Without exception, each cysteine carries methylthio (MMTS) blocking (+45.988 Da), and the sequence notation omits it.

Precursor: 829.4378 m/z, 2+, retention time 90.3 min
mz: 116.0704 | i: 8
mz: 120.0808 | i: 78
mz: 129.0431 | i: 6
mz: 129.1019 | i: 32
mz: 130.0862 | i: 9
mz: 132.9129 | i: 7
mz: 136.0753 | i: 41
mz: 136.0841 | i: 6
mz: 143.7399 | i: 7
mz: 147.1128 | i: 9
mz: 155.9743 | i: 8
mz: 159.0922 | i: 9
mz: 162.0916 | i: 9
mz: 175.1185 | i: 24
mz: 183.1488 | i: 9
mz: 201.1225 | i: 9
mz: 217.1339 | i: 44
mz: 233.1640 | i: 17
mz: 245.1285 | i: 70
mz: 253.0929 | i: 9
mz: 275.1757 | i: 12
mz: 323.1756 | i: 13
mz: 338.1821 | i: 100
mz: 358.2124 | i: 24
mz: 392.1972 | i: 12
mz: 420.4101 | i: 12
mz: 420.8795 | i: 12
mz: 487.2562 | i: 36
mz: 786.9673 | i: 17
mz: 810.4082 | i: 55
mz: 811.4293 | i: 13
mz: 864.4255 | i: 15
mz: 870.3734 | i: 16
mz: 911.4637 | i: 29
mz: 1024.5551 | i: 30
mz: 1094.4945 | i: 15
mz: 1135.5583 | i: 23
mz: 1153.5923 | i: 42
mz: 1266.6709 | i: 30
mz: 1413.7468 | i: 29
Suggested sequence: FPFLELTPLFDYR
Reliability: 99%
Modified residues: none; Molecular formula: C83H116N16O20; Mass error: +3.5 ppm; Bond coverage: 8 of 12; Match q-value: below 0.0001; From protein: Estrogen sulfotransferase-like (LOC103517636, A0A3Q0JAI4); Residues: 95-107; Species: Diaphorina citri; Precursor neutral mass: 1656.861 Da; Order taken from the database: F1-P2, P8-D11
Fragment matches: 120.0808 = imm. F | 136.0753 = imm. Y | 175.1185 = y1 | 217.1339 = a2 | 245.1285 = b2 | 338.1821 = y2 | 358.2124 = internal-PFL | 392.1972 = b3 | 487.2562 = internal-PFLE | 810.4082 = y6 | 911.4637 = y7 | 1024.5551 = y8 | 1153.5923 = y9 | 1266.6709 = y10 | 1413.7468 = y11

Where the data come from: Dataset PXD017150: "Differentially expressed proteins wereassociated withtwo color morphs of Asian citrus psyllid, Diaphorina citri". Organism(s): Diaphorina citri. The peptides result from digestion with trypsin. The mass spectrometer used for acquisition was Q Exactive.